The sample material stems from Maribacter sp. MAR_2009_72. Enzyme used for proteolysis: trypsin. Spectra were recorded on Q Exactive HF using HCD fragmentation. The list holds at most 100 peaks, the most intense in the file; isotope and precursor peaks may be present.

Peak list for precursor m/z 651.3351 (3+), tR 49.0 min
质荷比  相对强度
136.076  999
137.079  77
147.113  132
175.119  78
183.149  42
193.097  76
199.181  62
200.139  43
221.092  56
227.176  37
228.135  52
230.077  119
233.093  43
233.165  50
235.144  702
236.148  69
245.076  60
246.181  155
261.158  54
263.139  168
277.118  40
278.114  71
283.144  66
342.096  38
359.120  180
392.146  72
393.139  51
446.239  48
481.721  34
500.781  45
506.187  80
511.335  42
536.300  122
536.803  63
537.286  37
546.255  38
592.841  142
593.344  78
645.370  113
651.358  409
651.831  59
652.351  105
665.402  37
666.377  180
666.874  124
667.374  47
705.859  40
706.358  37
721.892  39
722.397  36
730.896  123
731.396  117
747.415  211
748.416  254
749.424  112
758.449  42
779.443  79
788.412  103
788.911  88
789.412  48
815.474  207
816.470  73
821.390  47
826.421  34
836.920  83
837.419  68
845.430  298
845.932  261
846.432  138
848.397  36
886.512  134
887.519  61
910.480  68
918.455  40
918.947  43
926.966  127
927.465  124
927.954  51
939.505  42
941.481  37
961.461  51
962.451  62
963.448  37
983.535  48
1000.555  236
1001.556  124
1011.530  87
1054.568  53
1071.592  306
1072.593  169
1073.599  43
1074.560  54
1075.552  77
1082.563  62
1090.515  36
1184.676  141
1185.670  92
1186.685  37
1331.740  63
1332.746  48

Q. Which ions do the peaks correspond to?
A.
- 147.113: y1 +K
- 246.181: y2 +V
- 645.370: y6
- 758.449: y7 +I
- 815.474: y8 +G
- 886.512: y9 +A
- 1000.555: y10 +N
- 500.781: y10 2+
- 1071.592: y11 +A
- 536.300: y11 2+
- 1184.676: y12 +L
- 592.841: y12 2+
- 1331.740: y13 +F
- 666.377: y13 2+
- 730.896: y14 2+ +E
- 788.412: y15 2+ +D
- 845.430: y16 2+ +N
- 926.966: y17 2+ +Y
- 263.139: b2 +VY
- 983.535: y10-NH3
- 1054.568: y11-NH3
- 721.892: y14-H2O 2+
- 836.920: y16-NH3 2+
- 918.455: y17-NH3 2+
- 235.144: a2
- 228.135: internal GIG
- 230.077: internal ND
- 233.165: internal FL-CO
- 245.076: internal DE
- 261.158: internal FL
- 277.118: internal EF
- 278.114: internal YN
- 359.120: internal NDE
- 392.146: internal DEF
- 393.139: internal YND
- 446.239: internal FLAN
- 506.187: internal NDEF
- 136.076: immonium Y
- 137.079: immonium Y iso1
- 236.148: a2 iso1
- 536.803: y11 2+ iso1
- 593.344: y12 2+ iso1
- 666.874: y13 2+ iso1
- 667.374: y13 2+ iso2
- 722.397: y14-H2O 2+ iso1
- 731.396: y14 2+ iso1
- 788.911: y15 2+ iso1
- 789.412: y15 2+ iso2
- 837.419: y16-NH3 2+ iso1
- 845.932: y16 2+ iso1
- 846.432: y16 2+ iso2
- 887.519: y9 iso1
- 927.465: y17 2+ iso1
- 1001.556: y10 iso1
- 1072.593: y11 iso1
- 1073.599: y11 iso2
- 1185.670: y12 iso1
- 1332.746: y13 iso1

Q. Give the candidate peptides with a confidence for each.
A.
1) VYNDEFLANAGIGRGEVK | almost certain, 99%